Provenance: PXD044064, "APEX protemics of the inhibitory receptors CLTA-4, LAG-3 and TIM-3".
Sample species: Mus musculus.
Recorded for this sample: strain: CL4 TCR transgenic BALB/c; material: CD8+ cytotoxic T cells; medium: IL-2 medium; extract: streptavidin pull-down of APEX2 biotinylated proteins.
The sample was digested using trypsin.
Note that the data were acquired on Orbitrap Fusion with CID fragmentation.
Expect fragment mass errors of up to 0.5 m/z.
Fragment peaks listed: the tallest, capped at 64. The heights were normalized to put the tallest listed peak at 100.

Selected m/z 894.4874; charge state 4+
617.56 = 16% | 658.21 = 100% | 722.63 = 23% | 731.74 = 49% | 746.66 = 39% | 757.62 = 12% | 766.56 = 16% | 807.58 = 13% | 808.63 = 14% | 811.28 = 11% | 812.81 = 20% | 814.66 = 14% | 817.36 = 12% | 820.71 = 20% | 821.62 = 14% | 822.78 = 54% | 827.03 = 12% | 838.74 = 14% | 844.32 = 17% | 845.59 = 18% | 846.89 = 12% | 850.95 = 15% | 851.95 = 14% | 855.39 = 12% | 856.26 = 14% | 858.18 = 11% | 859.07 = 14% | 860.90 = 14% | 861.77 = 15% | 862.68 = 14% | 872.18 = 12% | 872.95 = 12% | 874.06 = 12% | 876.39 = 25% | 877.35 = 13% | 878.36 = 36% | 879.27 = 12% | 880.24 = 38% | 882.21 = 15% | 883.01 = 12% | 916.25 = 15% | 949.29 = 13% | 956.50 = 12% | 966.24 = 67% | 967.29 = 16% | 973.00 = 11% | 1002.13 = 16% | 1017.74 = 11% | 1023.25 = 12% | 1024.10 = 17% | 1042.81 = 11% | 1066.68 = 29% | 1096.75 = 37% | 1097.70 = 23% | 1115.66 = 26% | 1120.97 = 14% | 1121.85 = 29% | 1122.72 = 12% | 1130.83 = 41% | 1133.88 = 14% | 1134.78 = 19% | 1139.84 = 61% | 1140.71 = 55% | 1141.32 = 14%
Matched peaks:
  746.66 y8++
  966.24 y12++
  1130.83 y15++ +EAE
  658.21 b7++
  722.63 b8++ +E
  822.78 b10++ +AE
Rank 1: [TMT6plex]-EEQLK[TMT6plex]IDEAEPLNDEELEEK[TMT6plex]EK[TMT6plex] picked at isotope +1
Conf.: 85%
Modified residues: a TMT 6/10/11-plex tag on the N-terminus, a TMT 6/10/11-plex tag on K5, a TMT 6/10/11-plex tag on K20 and a TMT 6/10/11-plex tag on K22; Molecular formula: C144[13C]16H261N31[15N]4O55; Calculated monoisotopic mass: 3572.9120 Da; Backbone bonds with an ion: 4 of 21; From protein: SWI/SNF-related matrix-associated actin-dependent regulator of chromatin subfamily A member 5 (Smarca5, Q91ZW3)